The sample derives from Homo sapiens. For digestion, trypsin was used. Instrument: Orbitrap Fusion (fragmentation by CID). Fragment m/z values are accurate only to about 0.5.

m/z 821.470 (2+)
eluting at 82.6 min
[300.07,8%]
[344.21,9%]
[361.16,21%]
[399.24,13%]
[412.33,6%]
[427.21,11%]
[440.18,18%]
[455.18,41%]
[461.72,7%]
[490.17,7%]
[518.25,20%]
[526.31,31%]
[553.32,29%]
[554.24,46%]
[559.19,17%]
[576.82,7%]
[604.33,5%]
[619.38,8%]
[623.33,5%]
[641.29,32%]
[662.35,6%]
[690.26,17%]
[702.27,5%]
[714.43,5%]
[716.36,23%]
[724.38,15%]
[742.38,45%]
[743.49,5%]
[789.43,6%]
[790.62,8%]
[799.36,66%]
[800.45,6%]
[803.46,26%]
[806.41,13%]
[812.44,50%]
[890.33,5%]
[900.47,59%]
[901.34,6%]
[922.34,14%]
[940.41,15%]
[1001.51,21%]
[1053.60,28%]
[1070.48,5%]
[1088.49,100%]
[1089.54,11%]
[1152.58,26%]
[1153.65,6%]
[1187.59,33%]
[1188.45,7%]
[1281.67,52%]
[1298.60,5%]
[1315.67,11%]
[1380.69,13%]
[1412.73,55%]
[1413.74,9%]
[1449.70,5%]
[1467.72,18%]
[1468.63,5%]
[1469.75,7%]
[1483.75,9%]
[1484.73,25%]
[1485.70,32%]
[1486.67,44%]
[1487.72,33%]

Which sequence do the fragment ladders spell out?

For precursor m/z 821.470 and charge 2+: neutral mass 1640.925 Da.

y ions read from the C-terminal end; the starting point is water plus a proton (19.018):
y 361.16: +342.14 = a gap, perhaps R + W
y 490.17: +129.01 = E
y 702.27: +212.10 = a gap, perhaps D + P, or L/I + V
y 803.46: +101.19 = T
y 900.47: +97.01 = P
y 1001.51: +101.04 = T
y 1088.49: +86.98 = S
y 1187.59: +99.10 = V
y 1315.67: +128.08 = Q
From the final y ion to the full peptide (MH+): 326.26 = P with the terminal +229.16

b ions, from the N-terminus, starting at a proton (1.007):
b2 455.18: +454.17 = a gap, perhaps P + Q, after taking off the terminal +229.16
b3 554.24: +99.06 = V
b4 641.29: +87.05 = S
b5 742.38: +101.09 = T
b7 940.41: +198.03 = a gap, perhaps P + T, or V + V
b8 1053.60: +113.19 = L/I
b9 1152.58: +98.98 = V
b10 1281.67: +129.09 = E
b11 1380.69: +99.02 = V
b12 1467.72: +87.03 = S
From the final b ion to the full peptide (MH+, water subtracted): 156.20 = R

The sequence assigned to this spectrum is [+229.1629]-PQVSTPTLVEVSR, and its computed mass is 1640.930 Da. The masses do not tell L from I, so that choice is not read from the ladders.

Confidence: 99%
Interpreted peaks: {"344.21": "y3-NH3", "361.16": "y3", "427.21": "a2", "455.18": "b2", "490.17": "y4", "526.31": "a3", "554.24": "b3", "623.33": "b4-H2O", "641.29": "b4", "702.27": "y6", "714.43": "a5", "724.38": "b5-H2O", "742.38": "b5", "743.49": "b5 isotope", "803.46": "y7", "812.44": "precursor-H2O 2+", "900.47": "y8", "901.34": "y8 isotope", "940.41": "b7", "1001.51": "y9", "1053.60": "b8", "1070.48": "y10-H2O", "1088.49": "y10", "1089.54": "y10 isotope", "1152.58": "b9", "1153.65": "b9 isotope", "1187.59": "y11", "1188.45": "y11 isotope", "1281.67": "b10", "1298.60": "y12-NH3", "1315.67": "y12", "1380.69": "b11", "1449.70": "b12-H2O", "1467.72": "b12", "1468.63": "b12 isotope"}